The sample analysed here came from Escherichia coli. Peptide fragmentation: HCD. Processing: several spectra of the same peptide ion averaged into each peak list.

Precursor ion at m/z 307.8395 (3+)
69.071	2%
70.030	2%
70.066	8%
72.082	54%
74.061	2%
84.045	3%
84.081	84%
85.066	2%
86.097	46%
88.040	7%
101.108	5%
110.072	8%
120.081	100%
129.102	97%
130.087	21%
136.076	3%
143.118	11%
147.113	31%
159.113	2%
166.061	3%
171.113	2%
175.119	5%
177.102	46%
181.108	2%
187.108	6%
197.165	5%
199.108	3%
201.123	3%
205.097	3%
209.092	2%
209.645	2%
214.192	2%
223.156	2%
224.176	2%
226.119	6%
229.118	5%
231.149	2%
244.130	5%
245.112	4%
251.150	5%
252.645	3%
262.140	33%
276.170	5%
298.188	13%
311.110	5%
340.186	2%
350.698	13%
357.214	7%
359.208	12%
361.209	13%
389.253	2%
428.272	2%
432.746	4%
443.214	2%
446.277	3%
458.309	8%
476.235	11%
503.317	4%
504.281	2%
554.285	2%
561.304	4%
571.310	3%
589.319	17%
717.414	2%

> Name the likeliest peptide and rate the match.
GFKLDVDK
How sure: 99%
Lower-ranked matches: nothing close

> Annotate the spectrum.
Imm-F (120.08), y1-18 (129.10), Imm-K-17 (84.08), Imm-V (72.08), a2 (177.10), Imm-L/I (86.10), y2 (262.14), y1 (147.11), y1-17 (130.09), y5 (589.32), y6-17(2+) (350.70), y3 (361.21), y6(2+) (359.21), y4 (476.24), Imm-D (88.04), KLD internal (357.21), y2-18 (244.13), LD internal (229.12), Imm-K (101.11), FK internal (276.17), y2-17 (245.11), y7(2+) (432.75), b5 (561.30), y5-18 (571.31), b2 (205.10), LD-28 internal (201.12), b4 (446.28), FKLD internal (504.28), LDVD internal (443.21), FKL internal (389.25), y3(2+) (181.11), y1(2+) (74.06), y6 (717.41)

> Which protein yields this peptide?
Serine--tRNA ligase (serS, P0A8L1), residues 22 to 29.

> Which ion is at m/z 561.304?
The signal at m/z 561.304 is annotated b5: the first 5 residues (GFKLD), charge 1+.

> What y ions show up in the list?
y1, y2, y3, y4, y5, y6 and y7.